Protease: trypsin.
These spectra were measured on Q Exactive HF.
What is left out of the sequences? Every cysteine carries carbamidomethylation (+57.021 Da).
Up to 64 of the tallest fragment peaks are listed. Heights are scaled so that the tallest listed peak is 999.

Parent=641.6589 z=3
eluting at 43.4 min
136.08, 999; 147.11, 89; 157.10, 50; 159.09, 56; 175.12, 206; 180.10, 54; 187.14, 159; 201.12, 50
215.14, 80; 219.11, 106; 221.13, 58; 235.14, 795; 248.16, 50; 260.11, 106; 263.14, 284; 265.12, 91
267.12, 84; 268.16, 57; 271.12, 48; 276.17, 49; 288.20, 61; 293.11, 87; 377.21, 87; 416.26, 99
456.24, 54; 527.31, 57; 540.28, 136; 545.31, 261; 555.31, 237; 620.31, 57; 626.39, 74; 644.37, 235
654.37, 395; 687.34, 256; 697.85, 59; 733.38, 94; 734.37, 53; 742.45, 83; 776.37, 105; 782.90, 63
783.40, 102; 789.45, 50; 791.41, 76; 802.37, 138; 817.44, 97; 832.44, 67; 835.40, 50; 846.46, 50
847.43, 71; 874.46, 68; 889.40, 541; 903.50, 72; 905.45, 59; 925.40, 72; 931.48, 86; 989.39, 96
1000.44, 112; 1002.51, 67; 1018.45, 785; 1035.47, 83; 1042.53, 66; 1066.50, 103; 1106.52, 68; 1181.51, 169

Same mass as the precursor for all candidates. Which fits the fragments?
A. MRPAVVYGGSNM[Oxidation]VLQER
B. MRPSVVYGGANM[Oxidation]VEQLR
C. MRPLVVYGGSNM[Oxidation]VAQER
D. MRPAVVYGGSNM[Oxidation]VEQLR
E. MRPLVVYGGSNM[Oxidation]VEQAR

D fits best. Matched b and y fragment ions: 13 for A, 7 for B, 1 for C, 15 for D and 1 for E.

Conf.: 99%
Identified fragments: 136.08 (Imm-Y); 175.12 (y1); 268.16 (internal PAV); 271.12 (b2-NH3); 288.20 (y2); 416.26 (y3); 456.24 (b4); 527.31 (a5); 545.31 (y4); 555.31 (b5); 644.37 (y5); 654.37 (b6); 734.37 (y13++); 789.45 (a7); 791.41 (y6); 817.44 (b7); 874.46 (b8); 905.45 (y7); 931.48 (b9); 1042.53 (y10-CH4SO); 1106.52 (y10)
Probably mixed in: VYESDFYTTR (2+, m/z 640.79): 263.14 (b2); 276.17 (y2); 377.21 (y3); 540.28 (y4); 687.34 (y5); 802.37 (y6); 889.40 (y7); 1018.45 (y8); 1181.51 (y9)